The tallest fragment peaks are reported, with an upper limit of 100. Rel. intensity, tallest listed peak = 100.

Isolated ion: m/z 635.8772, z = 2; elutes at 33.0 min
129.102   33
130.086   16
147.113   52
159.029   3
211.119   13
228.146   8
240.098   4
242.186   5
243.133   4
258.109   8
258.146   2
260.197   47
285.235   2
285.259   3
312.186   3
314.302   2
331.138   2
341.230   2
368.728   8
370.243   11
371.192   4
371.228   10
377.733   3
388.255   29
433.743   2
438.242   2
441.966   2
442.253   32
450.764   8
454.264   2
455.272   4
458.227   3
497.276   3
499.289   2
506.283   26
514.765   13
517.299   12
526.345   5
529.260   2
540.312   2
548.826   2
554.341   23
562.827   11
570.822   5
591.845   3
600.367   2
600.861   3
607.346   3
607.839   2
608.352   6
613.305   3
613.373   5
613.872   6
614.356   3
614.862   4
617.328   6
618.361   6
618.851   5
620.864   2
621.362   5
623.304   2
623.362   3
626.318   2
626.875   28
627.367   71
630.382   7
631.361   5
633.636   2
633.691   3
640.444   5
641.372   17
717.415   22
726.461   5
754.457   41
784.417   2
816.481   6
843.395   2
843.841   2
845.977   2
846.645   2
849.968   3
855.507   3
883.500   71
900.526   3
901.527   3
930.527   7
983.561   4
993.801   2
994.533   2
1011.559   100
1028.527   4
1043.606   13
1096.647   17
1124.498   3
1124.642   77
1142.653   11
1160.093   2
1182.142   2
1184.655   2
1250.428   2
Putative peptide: ARINVSLEQLK
Confidence in the match: firm
Modifications: none
Bonds covered: 9 of 10
Fragment matches:
129.10 y1-H2O
130.09 y1-NH3
147.11 y1
211.12 b2-NH3
228.15 b2
240.10 internal-EQ-H2O
242.19 y2-H2O
243.13 internal-LE
258.11 internal-EQ
260.20 y2
312.19 b6-H2O²⁺
341.23 b3
368.73 b7-H2O²⁺
370.24 y3-H2O
371.19 internal-LEQ
371.23 y3-NH3
377.73 b7²⁺
388.26 y3
433.74 b8-NH3²⁺
438.24 b4-NH3
442.25 b8²⁺
455.27 b4
458.23 internal-SLEQ
497.28 b9-H2O²⁺
499.29 y4-H2O
506.28 b9²⁺
517.30 y4
526.35 a5
554.34 b5
562.83 b10²⁺
591.85 y10-NH3²⁺
623.36 b6-H2O
626.88 parent-H2O²⁺
627.37 parent-NH3²⁺
630.38 y5
641.37 b6
717.42 y6
726.46 a7
754.46 b7
816.48 y7
855.51 a8
883.50 b8
930.53 y8
983.56 a9
994.53 b9-NH3
1011.56 b9
1043.61 y9
1096.65 a10
1124.64 b10

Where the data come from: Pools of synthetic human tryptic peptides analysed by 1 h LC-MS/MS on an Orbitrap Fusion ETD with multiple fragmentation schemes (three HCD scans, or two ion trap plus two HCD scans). Conditions of this sample: run type: standard. Fragmentation by HCD. The sample consists of synthetic peptides.